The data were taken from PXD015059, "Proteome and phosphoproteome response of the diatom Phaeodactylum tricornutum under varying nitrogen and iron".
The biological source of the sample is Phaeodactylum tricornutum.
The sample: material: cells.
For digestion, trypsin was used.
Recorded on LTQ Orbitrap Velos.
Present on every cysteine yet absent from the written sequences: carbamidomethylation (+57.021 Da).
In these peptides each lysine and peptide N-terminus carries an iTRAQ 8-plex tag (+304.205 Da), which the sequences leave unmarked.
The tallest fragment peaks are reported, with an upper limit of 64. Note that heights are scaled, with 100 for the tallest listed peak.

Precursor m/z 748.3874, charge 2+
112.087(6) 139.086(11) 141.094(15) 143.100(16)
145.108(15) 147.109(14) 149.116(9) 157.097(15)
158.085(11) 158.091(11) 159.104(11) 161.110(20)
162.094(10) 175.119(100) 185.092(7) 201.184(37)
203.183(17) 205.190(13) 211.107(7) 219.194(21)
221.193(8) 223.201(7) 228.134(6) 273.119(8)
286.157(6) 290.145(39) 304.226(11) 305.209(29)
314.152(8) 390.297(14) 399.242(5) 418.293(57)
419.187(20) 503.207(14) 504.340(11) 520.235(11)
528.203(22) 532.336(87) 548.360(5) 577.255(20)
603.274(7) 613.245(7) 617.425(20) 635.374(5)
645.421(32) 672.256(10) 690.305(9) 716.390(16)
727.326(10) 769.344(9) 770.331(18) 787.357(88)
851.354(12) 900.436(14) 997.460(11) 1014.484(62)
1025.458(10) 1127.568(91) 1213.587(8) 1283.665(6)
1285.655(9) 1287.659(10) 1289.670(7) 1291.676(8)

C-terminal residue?
Arginine, written R.

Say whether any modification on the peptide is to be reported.
Yes. Modification(s): oxidation on M6.

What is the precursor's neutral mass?
The expression (m/z − 1.00728) × 2 evaluates to 1494.760 Da.

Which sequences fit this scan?
INIPSM[Oxidation]TEDR - firm

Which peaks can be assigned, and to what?
112.087 is imm. R-NH3; 158.091 is y1-NH3; 175.119 is y1; 273.119 is y2-NH3; 290.145 is y2; 305.209 is tag ion; 390.297 is a1; 418.293 is b1; 419.187 is y3; 503.207 is y4-NH3; 504.340 is a2; 520.235 is y4; 532.336 is b2; 603.274 is y5-CH4SO; 617.425 is a3; 645.421 is b3; 690.305 is y6-CH4SO; 716.390 is precursor-CH4SO²⁺; 787.357 is y7-CH4SO; 851.354 is y7; 900.436 is y8-CH4SO; 1014.484 is y9-CH4SO

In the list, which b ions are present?
b1, b2 and b3.

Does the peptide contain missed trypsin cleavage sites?
Count: 0.

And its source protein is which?
Ribosome recycling factor domain-containing protein (PTTT1_LOCUS36658, A0A8J9T1D8), residues 140 to 149.